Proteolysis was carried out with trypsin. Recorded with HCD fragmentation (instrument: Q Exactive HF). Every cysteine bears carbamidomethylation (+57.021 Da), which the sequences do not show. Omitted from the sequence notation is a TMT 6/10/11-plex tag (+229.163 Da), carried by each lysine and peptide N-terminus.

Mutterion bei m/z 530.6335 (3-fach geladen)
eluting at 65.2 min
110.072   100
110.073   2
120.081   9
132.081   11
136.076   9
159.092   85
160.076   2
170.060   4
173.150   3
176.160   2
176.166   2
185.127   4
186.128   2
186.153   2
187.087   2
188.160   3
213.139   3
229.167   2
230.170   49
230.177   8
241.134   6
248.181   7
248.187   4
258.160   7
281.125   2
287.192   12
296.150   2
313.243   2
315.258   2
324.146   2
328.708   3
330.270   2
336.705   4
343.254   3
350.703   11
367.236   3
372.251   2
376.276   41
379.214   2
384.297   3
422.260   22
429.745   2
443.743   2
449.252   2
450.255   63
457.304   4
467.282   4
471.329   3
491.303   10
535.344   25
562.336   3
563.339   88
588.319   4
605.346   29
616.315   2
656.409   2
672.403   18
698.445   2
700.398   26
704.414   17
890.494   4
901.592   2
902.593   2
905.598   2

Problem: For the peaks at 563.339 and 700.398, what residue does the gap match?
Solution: The gap equals 137.059 and corresponds to histidine (H), which has a residue mass of 137.059.

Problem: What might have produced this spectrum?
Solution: GYLHWVNDK
P(correct): 0.99

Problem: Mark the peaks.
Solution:
110.072,H immonium
136.076,Y immonium
159.092,W immonium
230.170,intact tag
287.192,b1
296.150,int HW-28
324.146,int HW
350.703,b4^2+
376.276,y1
422.260,a2
443.743,b5^2+
450.255,b2
491.303,y2
535.344,a3
563.339,b3
588.319,y3-17
605.346,y3
672.403,a4
700.398,b4
704.414,y4
890.494,y5

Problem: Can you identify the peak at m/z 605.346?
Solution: Assignment for m/z 605.346: y3, i.e. the last 3 residues (NDK), charge 1+.

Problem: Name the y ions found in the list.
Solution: y1, y2, y3, y4 and y5.